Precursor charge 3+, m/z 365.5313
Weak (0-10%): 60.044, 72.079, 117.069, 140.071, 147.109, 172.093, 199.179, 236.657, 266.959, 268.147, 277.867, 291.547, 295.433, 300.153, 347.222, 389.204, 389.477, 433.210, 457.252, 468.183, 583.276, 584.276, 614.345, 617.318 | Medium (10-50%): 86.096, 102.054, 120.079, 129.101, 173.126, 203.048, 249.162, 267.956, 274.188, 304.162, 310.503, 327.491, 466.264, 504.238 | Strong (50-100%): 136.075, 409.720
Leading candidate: YLSGLKEER, 85%
Mods: none
Error: -4.3 ppm
Bond coverage: 4 of 8
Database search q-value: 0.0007
Neutral mass: 1093.572 Da
Interpreted peaks: 60.044 [immonium S], 86.096 [immonium L/I], 102.054 [immonium E], 136.075 [immonium Y], 249.162 [a2], 304.162 [y2], 409.720 [y7^2+], 433.210 [y3], 457.252 [y8-18^2+], 466.264 [y8^2+]

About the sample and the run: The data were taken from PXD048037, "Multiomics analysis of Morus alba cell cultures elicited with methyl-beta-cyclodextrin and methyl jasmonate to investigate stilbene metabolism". Species: Morus alba. Experimental condition: material: suspension culture cells; extract: total protein, phenol extraction, tryptic digest. Digestion was done with trypsin. Note that the data were acquired on 6550 iFunnel Q-TOF LC/MS with CID fragmentation.